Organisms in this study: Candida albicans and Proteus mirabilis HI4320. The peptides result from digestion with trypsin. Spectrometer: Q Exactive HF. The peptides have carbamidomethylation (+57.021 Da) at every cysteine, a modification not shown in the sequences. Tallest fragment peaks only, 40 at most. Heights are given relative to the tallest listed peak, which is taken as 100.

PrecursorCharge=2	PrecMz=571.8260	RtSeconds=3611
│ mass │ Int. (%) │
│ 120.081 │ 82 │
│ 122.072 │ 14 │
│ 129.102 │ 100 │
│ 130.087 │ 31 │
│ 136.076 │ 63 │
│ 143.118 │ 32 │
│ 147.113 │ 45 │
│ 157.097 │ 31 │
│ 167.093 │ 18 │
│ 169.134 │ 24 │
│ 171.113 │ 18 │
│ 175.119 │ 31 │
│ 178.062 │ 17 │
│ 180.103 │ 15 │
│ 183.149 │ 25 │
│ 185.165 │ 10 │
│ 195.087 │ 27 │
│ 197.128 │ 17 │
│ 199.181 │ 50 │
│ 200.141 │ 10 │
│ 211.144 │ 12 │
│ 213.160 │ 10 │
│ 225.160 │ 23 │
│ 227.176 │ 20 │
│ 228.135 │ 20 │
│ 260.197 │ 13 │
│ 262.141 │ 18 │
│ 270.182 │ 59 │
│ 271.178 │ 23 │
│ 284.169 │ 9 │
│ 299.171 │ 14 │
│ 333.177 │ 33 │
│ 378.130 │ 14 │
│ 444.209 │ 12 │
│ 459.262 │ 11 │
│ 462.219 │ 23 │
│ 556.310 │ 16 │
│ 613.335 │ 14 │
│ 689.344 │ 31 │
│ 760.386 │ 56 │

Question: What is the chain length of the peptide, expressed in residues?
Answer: Its length is 12 residues.

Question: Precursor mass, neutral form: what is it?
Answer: The calculation (m/z − 1.00728) × 2 returns 1141.637 Da.

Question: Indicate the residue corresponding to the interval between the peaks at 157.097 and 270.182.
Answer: The separation is 113.085, consistent with leucine or isoleucine (L/I) at residue mass 113.084.

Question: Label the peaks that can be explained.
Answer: y1 at 147.113, y2 at 262.141, y3 at 333.177, y4 at 462.219, y7 at 689.344, y8 at 760.386, b2 at 157.097, b3 at 270.182, y1-NH3 at 130.087, y4-H2O at 444.209, a2 at 129.102, GI-CO internal at 143.118, GI internal at 171.113, VL-CO internal at 185.165, LI-CO internal at 199.181, VL internal at 213.160, LI internal at 227.176, GGI internal at 228.135, IAGG internal at 299.171

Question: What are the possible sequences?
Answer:
1) GVLIAGGIEADK: 0.99